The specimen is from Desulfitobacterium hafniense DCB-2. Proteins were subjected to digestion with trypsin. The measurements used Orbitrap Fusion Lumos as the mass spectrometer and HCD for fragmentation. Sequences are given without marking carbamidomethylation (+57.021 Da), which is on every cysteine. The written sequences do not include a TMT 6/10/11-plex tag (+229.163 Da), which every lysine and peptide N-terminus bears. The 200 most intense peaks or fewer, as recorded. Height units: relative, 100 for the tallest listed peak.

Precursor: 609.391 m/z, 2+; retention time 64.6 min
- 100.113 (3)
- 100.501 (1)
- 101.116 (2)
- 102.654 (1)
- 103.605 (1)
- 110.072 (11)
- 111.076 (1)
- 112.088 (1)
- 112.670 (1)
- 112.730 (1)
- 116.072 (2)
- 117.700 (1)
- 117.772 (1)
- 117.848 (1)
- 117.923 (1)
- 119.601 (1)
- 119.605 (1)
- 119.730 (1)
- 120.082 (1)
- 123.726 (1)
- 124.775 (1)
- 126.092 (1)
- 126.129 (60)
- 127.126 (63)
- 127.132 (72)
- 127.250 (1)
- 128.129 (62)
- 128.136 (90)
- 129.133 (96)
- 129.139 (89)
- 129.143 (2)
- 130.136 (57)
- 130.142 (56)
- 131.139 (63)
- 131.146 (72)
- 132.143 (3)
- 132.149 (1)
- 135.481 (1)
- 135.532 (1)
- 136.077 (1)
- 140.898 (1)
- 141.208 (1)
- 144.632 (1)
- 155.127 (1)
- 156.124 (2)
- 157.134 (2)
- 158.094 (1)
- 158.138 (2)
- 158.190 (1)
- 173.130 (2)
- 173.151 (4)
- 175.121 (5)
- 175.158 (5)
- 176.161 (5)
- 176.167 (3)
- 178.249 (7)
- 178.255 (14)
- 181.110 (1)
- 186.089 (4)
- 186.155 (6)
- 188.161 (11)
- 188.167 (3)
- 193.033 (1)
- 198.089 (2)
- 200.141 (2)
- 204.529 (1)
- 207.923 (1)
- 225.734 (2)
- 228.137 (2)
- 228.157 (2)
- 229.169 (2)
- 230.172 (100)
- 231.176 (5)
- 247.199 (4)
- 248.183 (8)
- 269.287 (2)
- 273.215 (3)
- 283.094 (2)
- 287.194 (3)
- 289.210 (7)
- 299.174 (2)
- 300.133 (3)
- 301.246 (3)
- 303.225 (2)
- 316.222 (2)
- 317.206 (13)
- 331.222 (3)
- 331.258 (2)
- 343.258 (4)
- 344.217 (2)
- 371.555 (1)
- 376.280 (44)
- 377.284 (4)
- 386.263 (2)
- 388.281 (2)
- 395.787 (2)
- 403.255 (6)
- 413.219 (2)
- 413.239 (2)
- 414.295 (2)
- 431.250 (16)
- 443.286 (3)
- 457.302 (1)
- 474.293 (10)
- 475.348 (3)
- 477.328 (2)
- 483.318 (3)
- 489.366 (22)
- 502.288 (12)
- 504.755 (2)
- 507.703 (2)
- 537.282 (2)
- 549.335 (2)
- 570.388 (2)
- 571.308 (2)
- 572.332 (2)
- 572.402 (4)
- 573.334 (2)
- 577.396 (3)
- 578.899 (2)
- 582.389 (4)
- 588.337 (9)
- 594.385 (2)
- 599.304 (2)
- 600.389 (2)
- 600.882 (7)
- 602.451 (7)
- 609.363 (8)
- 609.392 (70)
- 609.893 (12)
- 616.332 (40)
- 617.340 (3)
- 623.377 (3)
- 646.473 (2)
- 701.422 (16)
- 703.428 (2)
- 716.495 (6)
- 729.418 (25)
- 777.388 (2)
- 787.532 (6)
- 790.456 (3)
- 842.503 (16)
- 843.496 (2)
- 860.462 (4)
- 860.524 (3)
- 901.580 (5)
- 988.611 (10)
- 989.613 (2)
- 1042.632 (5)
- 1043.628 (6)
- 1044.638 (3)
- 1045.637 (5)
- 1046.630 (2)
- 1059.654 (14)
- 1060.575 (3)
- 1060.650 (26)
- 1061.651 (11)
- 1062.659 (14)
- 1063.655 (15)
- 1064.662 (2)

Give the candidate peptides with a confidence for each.
1) SNANIIK	secure

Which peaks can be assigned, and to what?
126.129 reporter | 127.126 reporter | 127.132 reporter | 128.129 reporter | 128.136 reporter | 129.133 reporter | 129.139 reporter | 129.143 reporter | 130.136 reporter | 130.142 reporter | 131.139 reporter | 131.146 reporter | 132.143 reporter iso1 | 132.149 reporter iso1 | 230.172 cleaved tag | 231.176 cleaved tag iso1 | 289.210 a1 | 299.174 int ANI | 300.133 int NAN | 317.206 b1 | 376.280 y1 | 377.284 y1 iso1 | 403.255 a2 | 413.219 int NANI | 413.239 b2-H2O | 431.250 b2 | 474.293 a3 | 489.366 y2 | 502.288 b3 | 588.337 a4 | 599.304 b4-NH3 | 600.389 prec-H2O²⁺ | 600.882 prec-NH3²⁺ | 602.451 y3 | 609.392 prec²⁺ | 609.893 prec²⁺ iso1 | 616.332 b4 | 617.340 b4 iso1 | 701.422 a5 | 716.495 y4 | 729.418 b5 | 787.532 y5 | 842.503 b6 | 901.580 y6

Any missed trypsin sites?
Zero missed sites.